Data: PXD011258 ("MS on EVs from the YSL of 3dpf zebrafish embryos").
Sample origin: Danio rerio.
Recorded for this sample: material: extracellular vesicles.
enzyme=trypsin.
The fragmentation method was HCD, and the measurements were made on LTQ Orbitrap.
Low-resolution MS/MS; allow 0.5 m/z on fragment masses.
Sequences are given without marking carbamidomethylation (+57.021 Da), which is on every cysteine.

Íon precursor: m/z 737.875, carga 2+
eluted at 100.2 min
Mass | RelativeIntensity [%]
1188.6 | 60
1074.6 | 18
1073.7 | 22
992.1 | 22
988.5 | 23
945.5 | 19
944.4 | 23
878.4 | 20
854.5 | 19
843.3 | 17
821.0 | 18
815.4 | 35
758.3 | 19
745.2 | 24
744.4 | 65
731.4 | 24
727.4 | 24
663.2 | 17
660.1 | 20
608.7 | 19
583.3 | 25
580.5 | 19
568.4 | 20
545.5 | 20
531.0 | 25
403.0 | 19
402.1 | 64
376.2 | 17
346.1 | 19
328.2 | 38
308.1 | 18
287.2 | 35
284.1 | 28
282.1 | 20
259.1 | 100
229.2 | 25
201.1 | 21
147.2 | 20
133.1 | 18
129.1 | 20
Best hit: (+26)-FLDEEAPSTIQAK (good)
Modifications: an acetaldehyde adduct on the N-terminus; Theoretical neutral mass: 1473.7351 Da; Matched intensity: 61%; Residues the ladder does not order: F1-L2, P7-I10, Q11-A12
Assigned peaks:
147.2  y1
346.1  y3
744.4  y7
815.4  y8
944.4  y9
1073.7  y10
1188.6  y11
287.2  b2
402.1  b3
731.4  b6
129.1  y1-H2O
201.1  y2-NH3
328.2  y3-H2O
727.4  y7-NH3
259.1  a2
988.5  a9
403.0  b3 13C
745.2  y7 13C
1074.6  y10 13C